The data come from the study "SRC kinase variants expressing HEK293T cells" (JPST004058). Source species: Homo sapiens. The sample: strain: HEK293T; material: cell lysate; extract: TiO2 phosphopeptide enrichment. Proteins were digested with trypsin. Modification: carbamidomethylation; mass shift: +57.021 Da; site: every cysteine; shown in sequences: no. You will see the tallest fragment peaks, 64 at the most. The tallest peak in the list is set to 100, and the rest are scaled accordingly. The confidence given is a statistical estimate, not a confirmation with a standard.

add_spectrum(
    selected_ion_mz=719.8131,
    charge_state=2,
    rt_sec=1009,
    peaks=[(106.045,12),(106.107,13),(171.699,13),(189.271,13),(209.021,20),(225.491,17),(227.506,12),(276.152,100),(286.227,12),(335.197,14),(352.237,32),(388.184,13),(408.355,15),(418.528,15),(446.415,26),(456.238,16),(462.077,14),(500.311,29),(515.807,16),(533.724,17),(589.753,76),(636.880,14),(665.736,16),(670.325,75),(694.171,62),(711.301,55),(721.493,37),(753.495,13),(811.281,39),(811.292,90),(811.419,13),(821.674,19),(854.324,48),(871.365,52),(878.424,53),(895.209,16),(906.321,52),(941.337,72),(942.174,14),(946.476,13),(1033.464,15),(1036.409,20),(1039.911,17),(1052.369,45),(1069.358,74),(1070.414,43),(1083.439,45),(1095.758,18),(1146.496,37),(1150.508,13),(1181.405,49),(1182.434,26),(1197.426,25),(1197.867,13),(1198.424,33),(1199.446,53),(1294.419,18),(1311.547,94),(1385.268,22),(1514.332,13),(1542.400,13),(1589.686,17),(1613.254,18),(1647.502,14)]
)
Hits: {"KLQEEY(+79.97)YEEK": "likely", "KLQEEYY(+79.97)EEK": "long shot"}
The peaks do not settle the modification site.
From protein: B-cell CLL/lymphoma 9-like protein (BCL9L, Q86UU0)
Residues: 522-531
Taxon: Homo sapiens
Assignments under the best match: 276.152 -> y2, 811.292 -> y5, 1069.358 -> y7, 711.301 -> p-17^2, 871.365 -> b6, 854.324 -> b6-17, 1052.369 -> y7-17, 1198.424 -> y8 iso1, 352.237 -> b3-18, 1197.426 -> y8